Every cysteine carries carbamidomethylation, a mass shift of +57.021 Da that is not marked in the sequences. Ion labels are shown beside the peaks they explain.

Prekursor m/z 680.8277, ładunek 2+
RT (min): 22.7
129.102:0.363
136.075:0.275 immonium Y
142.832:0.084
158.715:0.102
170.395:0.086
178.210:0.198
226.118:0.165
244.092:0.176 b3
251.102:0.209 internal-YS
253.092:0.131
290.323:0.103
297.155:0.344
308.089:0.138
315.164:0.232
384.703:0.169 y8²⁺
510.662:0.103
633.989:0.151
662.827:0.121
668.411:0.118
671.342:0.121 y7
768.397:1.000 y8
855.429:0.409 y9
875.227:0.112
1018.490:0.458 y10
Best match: ADGVYSPGGGPVER
Confidence: 0.90
Competing matches: nothing close
Modifications: none
Monoisotopic mass: 1359.6419 Da
Bond coverage: 5 of 13
Species: Mycolicibacterium smegmatis

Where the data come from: Origin (species): Mycolicibacterium smegmatis. Conditions of this sample: material: cells; genotype: wild type (untagged); time: stationary phase (24 h); medium: Middlebrook 7H9 with 0.2% glycerol and 0.05% Tween 80; extract: anti-FLAG immunoprecipitation eluate. Cleaved with trypsin. Run on Orbitrap Fusion Lumos, fragmented with HCD.